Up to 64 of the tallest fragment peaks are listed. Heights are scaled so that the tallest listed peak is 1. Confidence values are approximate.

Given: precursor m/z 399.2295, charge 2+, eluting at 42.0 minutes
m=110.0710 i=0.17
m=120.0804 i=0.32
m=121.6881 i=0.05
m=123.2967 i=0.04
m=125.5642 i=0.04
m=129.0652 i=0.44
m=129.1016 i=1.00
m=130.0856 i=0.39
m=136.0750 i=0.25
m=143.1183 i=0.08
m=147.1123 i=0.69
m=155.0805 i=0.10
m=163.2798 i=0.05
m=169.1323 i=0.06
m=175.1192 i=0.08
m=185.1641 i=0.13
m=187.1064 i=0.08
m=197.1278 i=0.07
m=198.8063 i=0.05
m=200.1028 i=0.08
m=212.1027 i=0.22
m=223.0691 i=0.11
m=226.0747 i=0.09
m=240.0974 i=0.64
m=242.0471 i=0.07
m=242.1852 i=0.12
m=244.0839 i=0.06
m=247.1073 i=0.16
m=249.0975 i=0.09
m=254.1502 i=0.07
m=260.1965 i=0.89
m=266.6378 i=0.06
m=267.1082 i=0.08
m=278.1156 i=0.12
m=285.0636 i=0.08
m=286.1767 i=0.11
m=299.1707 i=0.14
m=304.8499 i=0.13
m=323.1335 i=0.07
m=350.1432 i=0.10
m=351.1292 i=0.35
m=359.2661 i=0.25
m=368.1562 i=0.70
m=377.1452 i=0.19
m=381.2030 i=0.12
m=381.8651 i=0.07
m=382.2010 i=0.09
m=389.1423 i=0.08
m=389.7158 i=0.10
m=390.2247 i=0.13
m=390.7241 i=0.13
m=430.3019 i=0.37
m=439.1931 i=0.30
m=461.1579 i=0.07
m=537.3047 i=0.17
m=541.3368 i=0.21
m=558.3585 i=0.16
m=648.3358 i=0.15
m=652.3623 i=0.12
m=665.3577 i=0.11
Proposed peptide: [-17.0265]-QQQAVLK, 0.99
Modified residues: cyclisation to pyroglutamate on the N-terminus; Formula: C35H60N10O11; Monoisotopic mass: 796.4443 Da; Mass error: +0.2 ppm; Matched intensity: 60%; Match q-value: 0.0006
Matched peaks: 129.10 -> y(1)-H2O+; 130.09 -> y(1)-NH3+; 147.11 -> y(1)+; 200.10 -> QA internal; 212.10 -> a(2)+; 223.07 -> b(2)-NH3+; 240.10 -> b(2)+; 242.19 -> y(2)-H2O+; 260.20 -> y(2)+; 299.17 -> QAV internal; 350.14 -> b(3)-H2O+; 351.13 -> b(3)-NH3+; 359.27 -> y(3)+; 368.16 -> b(3)+; 390.22 -> p-H2O++; 430.30 -> y(4)+; 439.19 -> b(4)+; 541.34 -> y(5)-NH3+; 558.36 -> y(5)+

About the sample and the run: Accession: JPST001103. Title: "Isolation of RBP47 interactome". The biological material was derived from Arabidopsis thaliana. Protease for the digest: trypsin. The peptides were measured on LTQ Orbitrap.